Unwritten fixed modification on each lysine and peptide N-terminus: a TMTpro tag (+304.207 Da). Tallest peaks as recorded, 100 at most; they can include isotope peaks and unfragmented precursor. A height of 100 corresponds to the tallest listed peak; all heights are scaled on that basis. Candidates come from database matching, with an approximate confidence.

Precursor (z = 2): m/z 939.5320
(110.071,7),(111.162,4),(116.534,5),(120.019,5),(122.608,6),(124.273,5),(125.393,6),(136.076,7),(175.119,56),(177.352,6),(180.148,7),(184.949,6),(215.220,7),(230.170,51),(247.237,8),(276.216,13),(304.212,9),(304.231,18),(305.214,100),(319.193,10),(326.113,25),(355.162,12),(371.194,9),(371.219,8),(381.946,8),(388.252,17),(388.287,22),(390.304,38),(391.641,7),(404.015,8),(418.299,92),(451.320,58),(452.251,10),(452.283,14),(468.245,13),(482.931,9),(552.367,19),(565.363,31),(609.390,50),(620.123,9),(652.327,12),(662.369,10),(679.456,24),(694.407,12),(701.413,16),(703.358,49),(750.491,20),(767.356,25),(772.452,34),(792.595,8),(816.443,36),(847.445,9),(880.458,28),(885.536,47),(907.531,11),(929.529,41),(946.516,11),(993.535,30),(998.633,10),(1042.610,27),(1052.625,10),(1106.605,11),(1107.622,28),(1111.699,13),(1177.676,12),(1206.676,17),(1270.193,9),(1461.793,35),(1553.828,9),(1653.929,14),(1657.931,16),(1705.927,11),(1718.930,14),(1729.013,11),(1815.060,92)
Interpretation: M[Oxidation]AEDLILYGTK
Certainty: 99%
Molecular formula: C72[13C]14H142N14[15N]4O25S | Calculated monoisotopic mass: 1877.0465 Da | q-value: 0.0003 | Precursor neutral mass: 1877.049 Da
What each peak is: 451.320 [y_1], 552.367 [y_2], 609.390 [y_3], 772.452 [y_4], 885.536 [y_5], 998.633 [y_6], 1111.699 [y_7], 452.251 [b_1], 652.327 [b_3], 767.356 [b_4], 993.535 [b_6], 1106.605 [b_7], 703.358 [b_4-64], 816.443 [b_5-64], 929.529 [b_6-64], 1042.610 [b_7-64], 907.531 [prec-64(2+)], 136.076 [imm Y], 305.214 [tag ion]

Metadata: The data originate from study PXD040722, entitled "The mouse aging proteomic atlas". Sample from Mus musculus. Proteins were cut into peptides with trypsin. Analysis was carried out on Orbitrap Fusion Lumos.